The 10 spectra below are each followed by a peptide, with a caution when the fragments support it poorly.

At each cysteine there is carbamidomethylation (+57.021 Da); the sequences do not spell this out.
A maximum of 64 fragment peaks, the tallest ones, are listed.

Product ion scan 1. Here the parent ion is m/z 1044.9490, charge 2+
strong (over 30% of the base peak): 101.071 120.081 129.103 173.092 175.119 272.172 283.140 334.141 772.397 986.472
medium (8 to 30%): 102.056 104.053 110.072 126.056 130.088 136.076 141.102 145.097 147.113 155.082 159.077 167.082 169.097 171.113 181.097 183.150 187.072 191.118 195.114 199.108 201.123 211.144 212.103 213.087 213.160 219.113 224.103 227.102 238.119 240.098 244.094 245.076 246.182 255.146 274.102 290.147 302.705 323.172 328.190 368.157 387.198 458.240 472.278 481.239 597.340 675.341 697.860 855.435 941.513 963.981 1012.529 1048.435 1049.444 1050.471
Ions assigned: [(175.12, "y1"), (290.15, "y2"), (675.34, "y7"), (772.40, "y8"), (219.11, "b2"), (334.14, "b3"), (855.44, "y9-H3PO4"), (986.47, "y10-H3PO4"), (191.12, "a2"), (212.10, "int(PGG)"), (104.05, "imm M"), (120.08, "imm F")]
Assignment: FADLGCGNGLMT(+79.97)PGGSALDR, 90%
Calculated monoisotopic mass: 2087.8806 Da
Organism: Neurospora crassa
Observed mass: 2087.883 Da

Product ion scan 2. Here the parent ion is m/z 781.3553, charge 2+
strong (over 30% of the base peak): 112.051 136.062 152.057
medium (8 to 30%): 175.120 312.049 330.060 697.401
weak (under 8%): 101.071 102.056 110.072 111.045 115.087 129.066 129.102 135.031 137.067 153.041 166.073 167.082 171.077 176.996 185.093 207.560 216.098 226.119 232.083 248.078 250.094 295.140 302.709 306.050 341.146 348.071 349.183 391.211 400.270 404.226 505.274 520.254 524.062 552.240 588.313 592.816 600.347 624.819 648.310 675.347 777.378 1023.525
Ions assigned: [(175.12, "y1"), (404.23, "y3"), (600.35, "y5"), (697.40, "y6"), (129.07, "b2"), (216.10, "b3"), (1023.53, "y10-H3PO4"), (624.82, "y12-H3PO4^2"), (295.14, "b4-H2O"), (101.07, "a2")]
Assignment: AGSPQDGAT(+79.97)PPVTQR, 90%
Calculated monoisotopic mass: 1560.6934 Da
Organism: Neurospora crassa
Observed mass: 1560.696 Da

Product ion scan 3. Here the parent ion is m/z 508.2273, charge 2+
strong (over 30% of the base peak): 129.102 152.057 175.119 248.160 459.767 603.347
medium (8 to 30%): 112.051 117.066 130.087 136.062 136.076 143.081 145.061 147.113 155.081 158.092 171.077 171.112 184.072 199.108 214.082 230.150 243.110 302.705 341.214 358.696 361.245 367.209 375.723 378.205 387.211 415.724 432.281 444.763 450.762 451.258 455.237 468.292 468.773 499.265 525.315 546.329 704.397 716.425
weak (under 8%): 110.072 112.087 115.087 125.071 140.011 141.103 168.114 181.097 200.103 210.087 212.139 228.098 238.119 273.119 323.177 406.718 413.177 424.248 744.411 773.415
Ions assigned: [(147.11, "y1"), (248.16, "y2"), (361.25, "y3"), (432.28, "y4"), (546.33, "y5"), (603.35, "y6"), (704.40, "y7"), (145.06, "b2"), (129.10, "y1-H2O"), (130.09, "y1-NH3"), (230.15, "y2-H2O"), (773.42, "y8-H3PO4"), (387.21, "y8-H3PO4^2"), (415.72, "y9-H3PO4^2"), (214.08, "b3-H3PO4"), (117.07, "a2"), (243.11, "int(GNA)"), (273.12, "int(TGN)")]
Assignment: SGS(+79.97)TGNALTK, 98%
Calculated monoisotopic mass: 1014.4383 Da
Organism: Neurospora crassa
Observed mass: 1014.440 Da

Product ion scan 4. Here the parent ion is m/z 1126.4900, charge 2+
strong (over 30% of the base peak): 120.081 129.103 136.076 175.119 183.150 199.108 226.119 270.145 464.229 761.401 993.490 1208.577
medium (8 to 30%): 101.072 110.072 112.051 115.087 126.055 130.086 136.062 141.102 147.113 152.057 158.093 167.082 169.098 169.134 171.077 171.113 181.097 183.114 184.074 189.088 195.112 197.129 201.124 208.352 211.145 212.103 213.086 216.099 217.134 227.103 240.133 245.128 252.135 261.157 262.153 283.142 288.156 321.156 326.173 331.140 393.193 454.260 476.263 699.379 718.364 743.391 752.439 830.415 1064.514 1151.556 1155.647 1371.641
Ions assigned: [(175.12, "y1"), (262.15, "y2"), (393.19, "y3"), (464.23, "y4"), (761.40, "y7"), (189.09, "b2"), (288.16, "b3"), (158.09, "y1-NH3"), (245.13, "y2-NH3"), (743.39, "y7-H2O"), (830.42, "y8-H3PO4"), (993.49, "y9-H3PO4"), (1064.51, "y10-H3PO4"), (1151.56, "y11-H3PO4"), (1208.58, "y12-H3PO4"), (1371.64, "y13-H3PO4"), (171.08, "b2-H2O"), (270.15, "b3-H2O"), (183.11, "int(SI-H2O)"), (201.12, "int(SI)"), (216.10, "int(GSA)"), (120.08, "imm F"), (136.08, "imm Y")]
Assignment: TSVFGGSFYGSAYS(+79.97)PSIAMSR, 99%
Calculated monoisotopic mass: 2250.9657 Da
Organism: Neurospora crassa
Observed mass: 2250.965 Da

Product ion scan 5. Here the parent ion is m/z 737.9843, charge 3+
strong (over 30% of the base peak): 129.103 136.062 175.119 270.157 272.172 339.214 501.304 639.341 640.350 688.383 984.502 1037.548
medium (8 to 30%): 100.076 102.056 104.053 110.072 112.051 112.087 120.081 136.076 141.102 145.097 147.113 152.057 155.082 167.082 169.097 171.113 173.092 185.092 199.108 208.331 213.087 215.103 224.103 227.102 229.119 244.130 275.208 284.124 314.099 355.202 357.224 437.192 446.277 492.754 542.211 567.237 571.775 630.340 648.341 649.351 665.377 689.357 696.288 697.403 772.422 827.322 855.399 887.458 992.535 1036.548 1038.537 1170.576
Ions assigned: [(147.11, "y1"), (275.21, "y2"), (501.30, "y4"), (772.42, "y7"), (984.50, "y9"), (492.75, "y9^2"), (1170.58, "y11"), (173.09, "b2"), (129.10, "y1-H2O"), (155.08, "b2-H2O"), (145.10, "a2"), (102.06, "imm E"), (104.05, "imm M")]
Assignment: ATS(+79.97)EDVEMVDAPDAAEPEKK, 80%; else AT(+79.97)SEDVEMVDAPDAAEPEKK, 10%
The fragments leave the site open.
Organism: Neurospora crassa
Observed mass: 2210.931 Da

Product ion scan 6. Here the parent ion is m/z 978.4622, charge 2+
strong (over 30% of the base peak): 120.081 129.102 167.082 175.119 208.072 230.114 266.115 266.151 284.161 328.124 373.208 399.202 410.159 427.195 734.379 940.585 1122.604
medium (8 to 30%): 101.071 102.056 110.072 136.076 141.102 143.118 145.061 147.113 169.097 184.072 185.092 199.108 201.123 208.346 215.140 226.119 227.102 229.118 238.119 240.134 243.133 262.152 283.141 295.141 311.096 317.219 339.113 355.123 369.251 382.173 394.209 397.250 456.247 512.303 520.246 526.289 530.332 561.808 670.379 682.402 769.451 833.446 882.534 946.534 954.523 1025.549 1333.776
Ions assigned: [(147.11, "y1"), (373.21, "y3"), (520.25, "y4"), (734.38, "y6"), (833.45, "y7"), (946.53, "y8"), (129.10, "y1-H2O"), (456.25, "y4-CH4SO"), (670.38, "y6-CH4SO"), (769.45, "y7-CH4SO"), (882.53, "y8-CH4SO"), (328.12, "b4-H3PO4"), (427.20, "b5-H3PO4"), (102.06, "imm E")]
Assignment: S(+79.97)GSNVEENILVTLM(+15.99)PEK, 50%; else SGS(+79.97)NVEENILVTLM(+15.99)PEK, 40%
The fragments leave the site open.
Observed mass: 1954.910 Da

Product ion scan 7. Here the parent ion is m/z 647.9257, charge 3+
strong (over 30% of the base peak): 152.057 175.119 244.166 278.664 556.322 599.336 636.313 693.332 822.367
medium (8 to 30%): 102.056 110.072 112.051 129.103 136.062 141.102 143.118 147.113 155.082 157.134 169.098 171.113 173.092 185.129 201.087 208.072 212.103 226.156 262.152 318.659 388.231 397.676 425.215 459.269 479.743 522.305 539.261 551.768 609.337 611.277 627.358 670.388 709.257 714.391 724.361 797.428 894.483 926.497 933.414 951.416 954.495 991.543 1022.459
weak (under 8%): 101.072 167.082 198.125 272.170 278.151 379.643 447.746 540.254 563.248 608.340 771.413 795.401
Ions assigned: [(175.12, "y1"), (262.15, "y2"), (425.22, "y3"), (539.26, "y4"), (636.31, "y5"), (318.66, "y5^2"), (693.33, "y6"), (822.37, "y7"), (951.42, "y8"), (1022.46, "y9"), (933.41, "y8-H2O"), (709.26, "b7-H3PO4"), (102.06, "imm E")]
Assignment: SDS(+79.97)KAS(+79.97)AIAEEGPNYSR, 45%; else S(+79.97)DSKAS(+79.97)AIAEEGPNYSR, 35%; else S(+79.97)DS(+79.97)KASAIAEEGPNYSR, 20%
The fragments leave the site open.
Organism: Neurospora crassa
Observed mass: 1940.755 Da

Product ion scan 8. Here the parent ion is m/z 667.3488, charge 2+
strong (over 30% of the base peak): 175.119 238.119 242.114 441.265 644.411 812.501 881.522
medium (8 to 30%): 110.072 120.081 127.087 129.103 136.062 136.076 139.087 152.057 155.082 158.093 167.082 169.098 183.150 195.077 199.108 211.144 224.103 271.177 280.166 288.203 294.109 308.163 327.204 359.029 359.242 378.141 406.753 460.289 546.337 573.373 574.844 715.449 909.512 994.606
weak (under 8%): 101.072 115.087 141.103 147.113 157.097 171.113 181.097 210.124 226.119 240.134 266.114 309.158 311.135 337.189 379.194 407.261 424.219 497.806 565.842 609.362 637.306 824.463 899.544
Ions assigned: [(175.12, "y1"), (288.20, "y2"), (359.24, "y3"), (460.29, "y4"), (573.37, "y5"), (644.41, "y6"), (715.45, "y7"), (812.50, "y8"), (406.75, "y8^2"), (242.11, "b3"), (158.09, "y1-NH3"), (271.18, "y2-NH3"), (881.52, "y9-H3PO4"), (441.27, "y9-H3PO4^2"), (994.61, "y10-H3PO4"), (497.81, "y10-H3PO4^2"), (546.34, "y11-H3PO4^2"), (574.84, "y12-H3PO4^2"), (224.10, "b3-H2O"), (337.19, "b4-H2O"), (424.22, "b5-H3PO4"), (127.09, "int(GP-CO)"), (141.10, "int(PA-CO)"), (155.08, "int(GP)"), (169.10, "int(PA)"), (183.15, "int(PL-CO)"), (211.14, "int(PL)"), (240.13, "int(PAA)"), (378.14, "int(PLS(+79.97))")]
Assignment: SGPLS(+79.97)PAALTAIR, 99%
Calculated monoisotopic mass: 1332.6803 Da
Organism: Neurospora crassa
Observed mass: 1332.683 Da

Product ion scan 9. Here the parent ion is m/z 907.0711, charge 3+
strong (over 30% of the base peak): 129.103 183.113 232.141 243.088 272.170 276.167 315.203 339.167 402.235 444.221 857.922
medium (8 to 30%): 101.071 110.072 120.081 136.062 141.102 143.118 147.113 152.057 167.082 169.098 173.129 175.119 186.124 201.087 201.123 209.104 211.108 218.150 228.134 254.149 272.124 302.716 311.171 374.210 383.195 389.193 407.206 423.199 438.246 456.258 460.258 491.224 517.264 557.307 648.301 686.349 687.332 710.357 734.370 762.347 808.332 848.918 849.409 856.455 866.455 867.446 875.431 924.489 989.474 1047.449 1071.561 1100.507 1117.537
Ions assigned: [(147.11, "y1"), (218.15, "y2"), (315.20, "y3"), (402.24, "y4"), (517.26, "y5"), (648.30, "y6"), (762.35, "y7"), (875.43, "y8"), (989.47, "y9"), (1117.54, "y10"), (129.10, "y1-H2O"), (201.12, "y2-NH3"), (1100.51, "y10-NH3"), (211.11, "b2-H3PO4"), (339.17, "b3-H3PO4"), (1047.45, "b9-H3PO4"), (101.07, "imm Q")]
Assignment: (+42.01)-S(+79.97)VQTS(+79.97)PSKQVTSGIQNLNMDSPAK, 65%; else (+42.01)-S(+79.97)VQTSPS(+79.97)KQVTSGIQNLNMDSPAK, 10%; else (+42.01)-S(+79.97)VQT(+79.97)SPSKQVTSGIQNLNMDSPAK, 10%; else (+42.01)-S(+79.97)VQTSPSKQVTS(+79.97)GIQNLNMDSPAK, 5%
The fragments leave the site open.
Organism: Neurospora crassa
Observed mass: 2718.191 Da

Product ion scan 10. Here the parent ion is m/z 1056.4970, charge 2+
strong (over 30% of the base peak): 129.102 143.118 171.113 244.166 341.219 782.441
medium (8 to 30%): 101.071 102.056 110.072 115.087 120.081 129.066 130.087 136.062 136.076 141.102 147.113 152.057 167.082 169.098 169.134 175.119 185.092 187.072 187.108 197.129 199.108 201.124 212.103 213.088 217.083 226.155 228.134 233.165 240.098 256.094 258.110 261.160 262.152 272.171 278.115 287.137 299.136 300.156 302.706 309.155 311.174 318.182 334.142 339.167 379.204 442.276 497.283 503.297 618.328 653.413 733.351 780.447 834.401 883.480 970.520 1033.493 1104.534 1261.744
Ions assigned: [(147.11, "y1"), (244.17, "y2"), (341.22, "y3"), (782.44, "y8"), (970.52, "y10"), (261.16, "b2"), (318.18, "b3"), (129.10, "y1-H2O"), (130.09, "y1-NH3"), (226.16, "y2-H2O"), (233.17, "a2"), (334.14, "int(FGE)"), (102.06, "imm E"), (120.08, "imm F")]
Assignment: IFGESS(+79.97)PSSGLSTPGSVTPPK, 50%; else IFGESSPSS(+79.97)GLSTPGSVTPPK, 20%; else IFGESSPS(+79.97)SGLSTPGSVTPPK, 15%; else IFGES(+79.97)SPSSGLSTPGSVTPPK, 5%
The fragments leave the site open.
Organism: Neurospora crassa
Observed mass: 2110.979 Da

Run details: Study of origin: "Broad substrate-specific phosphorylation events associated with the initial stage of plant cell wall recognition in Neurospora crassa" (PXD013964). In terms of species, the sample is from Neurospora crassa. Proteins were digested with trypsin. MS used: Q Exactive.